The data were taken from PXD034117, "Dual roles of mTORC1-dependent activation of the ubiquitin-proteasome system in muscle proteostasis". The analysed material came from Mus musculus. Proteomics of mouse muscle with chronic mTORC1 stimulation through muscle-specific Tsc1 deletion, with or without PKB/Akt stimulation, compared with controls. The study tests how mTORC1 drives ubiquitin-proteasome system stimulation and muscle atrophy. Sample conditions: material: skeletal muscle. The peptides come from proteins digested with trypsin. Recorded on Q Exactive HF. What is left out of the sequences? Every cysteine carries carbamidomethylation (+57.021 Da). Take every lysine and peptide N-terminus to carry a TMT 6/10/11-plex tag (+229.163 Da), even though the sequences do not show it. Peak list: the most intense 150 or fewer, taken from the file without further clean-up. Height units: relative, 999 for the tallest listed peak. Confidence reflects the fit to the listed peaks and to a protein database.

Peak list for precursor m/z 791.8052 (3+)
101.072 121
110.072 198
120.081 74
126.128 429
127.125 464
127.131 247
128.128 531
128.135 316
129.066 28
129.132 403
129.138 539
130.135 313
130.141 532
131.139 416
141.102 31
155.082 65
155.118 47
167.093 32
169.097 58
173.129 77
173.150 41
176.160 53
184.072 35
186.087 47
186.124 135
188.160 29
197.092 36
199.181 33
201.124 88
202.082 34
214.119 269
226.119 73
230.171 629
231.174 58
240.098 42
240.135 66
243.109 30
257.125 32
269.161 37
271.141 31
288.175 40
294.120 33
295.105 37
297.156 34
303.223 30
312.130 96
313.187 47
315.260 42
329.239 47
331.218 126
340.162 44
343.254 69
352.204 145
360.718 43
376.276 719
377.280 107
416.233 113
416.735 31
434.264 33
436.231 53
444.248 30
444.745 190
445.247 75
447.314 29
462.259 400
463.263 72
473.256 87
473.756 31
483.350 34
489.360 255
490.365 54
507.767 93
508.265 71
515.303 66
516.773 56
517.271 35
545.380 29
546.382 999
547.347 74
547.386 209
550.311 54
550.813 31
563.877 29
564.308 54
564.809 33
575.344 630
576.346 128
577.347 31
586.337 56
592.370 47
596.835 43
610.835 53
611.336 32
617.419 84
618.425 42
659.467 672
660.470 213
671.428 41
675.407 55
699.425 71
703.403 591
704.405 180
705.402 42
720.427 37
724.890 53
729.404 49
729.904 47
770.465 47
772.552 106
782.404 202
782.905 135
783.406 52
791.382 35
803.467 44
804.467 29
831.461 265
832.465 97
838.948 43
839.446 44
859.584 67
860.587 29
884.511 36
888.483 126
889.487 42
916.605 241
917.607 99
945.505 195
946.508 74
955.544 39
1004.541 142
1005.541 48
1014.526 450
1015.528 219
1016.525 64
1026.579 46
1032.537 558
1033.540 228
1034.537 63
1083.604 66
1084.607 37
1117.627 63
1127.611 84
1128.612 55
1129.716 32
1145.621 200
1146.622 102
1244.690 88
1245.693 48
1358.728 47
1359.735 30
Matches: {"TMIQQGGSIVNVGSIIGLK": "99%"}
Formula: C99[13C]8H187N25[15N]2O30S | Calculated monoisotopic mass: 2372.3867 Da | Precursor error: +3.0 ppm | Bond coverage: 18 of 18 | Protein match: 3-oxoacyl-[acyl-carrier-protein] reductase (Cbr4, Q91VT4) | Species: Mus musculus | Neutral mass: 2372.394 Da
What each peak is: y3 = 546.382 | y1 = 376.276 | y4 = 659.467 | b3 = 575.344 | tag ion = 230.171 | b4 = 703.403 | b8 = 1032.537 | tag reporter = 129.138 | tag reporter = 130.141 | tag reporter = 128.128 | tag reporter = 127.125 | b8-H2O = 1014.526 | tag reporter = 126.128 | tag reporter = 131.139 | tag reporter = 129.132 | b2 = 462.259 | tag reporter = 128.135 | tag reporter = 130.135 | int. VN = 214.119 | b5 = 831.461 | y2 = 489.360 | tag reporter = 127.131 | y7 = 916.605 | b8 isotope = 1033.540 | b8-H2O isotope = 1015.528 | y4 isotope = 660.470 | y3 isotope = 547.386 | b9 = 1145.621 | b7 = 945.505 | b4 isotope = 704.405 | a8 = 1004.541 | int. VN-CO = 186.124 | b3 isotope = 576.346 | b6 = 888.483 | b1 = 331.218 | immonium Q = 101.072 | y1 isotope = 377.280 | y5 = 772.552 | b9 isotope = 1146.622 | y7 isotope = 917.607 | b5 isotope = 832.465 | b10 = 1244.690 | int. SI = 201.124 | b9-H2O = 1127.611 | int. SI-CO = 173.129 | b7 isotope = 946.508 | a3 = 547.347 | b2 isotope = 463.263 | y6 = 859.584 | b8-H2O 2nd isotope = 1016.525 | b8 2nd isotope = 1034.537 | a9 = 1117.627 | tag ion isotope = 231.174 | a4 = 675.407 | b9-H2O isotope = 1128.612 | y2 isotope = 490.365 | a8 isotope = 1005.541 | b10 isotope = 1245.693 | int. QG = 186.087 | b11 = 1358.728 | int. VNV = 313.187 | a5 = 803.467 | b4 2nd isotope = 705.402 | b6 isotope = 889.487 | int. GGS-H2O = 184.072 | int. GGS = 202.082 | a2 = 434.264 | y9 = 1129.716 | int. QQ = 257.125 | int. NVG = 271.141 | b3 2nd isotope = 577.347 | a1 = 303.223 | b2-H2O = 444.248 | int. QGG = 243.109 | b11 isotope = 1359.735 | y6 isotope = 860.587 | a5 isotope = 804.467